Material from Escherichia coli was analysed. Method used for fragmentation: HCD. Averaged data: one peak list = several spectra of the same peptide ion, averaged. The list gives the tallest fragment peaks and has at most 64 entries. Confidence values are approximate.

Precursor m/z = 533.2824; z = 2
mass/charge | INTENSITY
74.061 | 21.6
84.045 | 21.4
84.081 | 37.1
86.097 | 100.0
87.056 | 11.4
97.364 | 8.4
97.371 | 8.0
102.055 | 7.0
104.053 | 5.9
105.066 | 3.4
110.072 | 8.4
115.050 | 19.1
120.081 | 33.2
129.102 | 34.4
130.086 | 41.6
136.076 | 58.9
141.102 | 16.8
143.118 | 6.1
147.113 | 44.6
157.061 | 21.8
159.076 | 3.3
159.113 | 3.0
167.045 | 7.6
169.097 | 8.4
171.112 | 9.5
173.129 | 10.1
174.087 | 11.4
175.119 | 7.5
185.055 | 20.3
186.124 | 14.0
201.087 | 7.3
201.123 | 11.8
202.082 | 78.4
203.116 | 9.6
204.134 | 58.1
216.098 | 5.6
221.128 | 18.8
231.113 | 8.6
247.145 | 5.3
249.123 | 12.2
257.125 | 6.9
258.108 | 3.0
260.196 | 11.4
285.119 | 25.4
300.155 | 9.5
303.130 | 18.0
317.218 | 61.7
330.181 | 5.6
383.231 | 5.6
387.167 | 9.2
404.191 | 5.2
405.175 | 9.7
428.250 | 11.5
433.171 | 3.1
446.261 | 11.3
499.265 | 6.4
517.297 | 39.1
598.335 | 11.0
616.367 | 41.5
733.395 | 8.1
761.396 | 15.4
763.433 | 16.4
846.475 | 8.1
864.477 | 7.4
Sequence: SNTFVAELKG (99%)
Modifications: none; Calculated mass: 1064.5502 Da; Taxon: Escherichia coli; Order not shown by the fragments: S1-N2, K9-G10
Peak labels: 74.061 imm. T, 84.045 imm. E-H2O, 84.081 imm. K-NH3, 86.097 imm. L/I, 87.056 imm. N, 102.055 imm. E, 120.081 imm. F, 143.118 int. VA-CO, 171.112 int. VA, 174.087 a2+, 185.055 b2-NH3+, 186.124 y2-H2O+, 201.087 int. AE, 202.082 b2+, 204.134 y2+, 216.098 int. NT, 221.128 int. TF-CO, 231.113 int. TF-H2O, 247.145 int. FV, 249.123 int. TF, 285.119 b3-H2O+, 300.155 int. VAE, 303.130 b3+, 317.218 y3+, 428.250 y4-H2O+, 433.171 b4-NH3+, 446.261 y4+, 517.297 y5+, 616.367 y6+, 763.433 y7+, 846.475 y8-H2O+, 864.477 y8+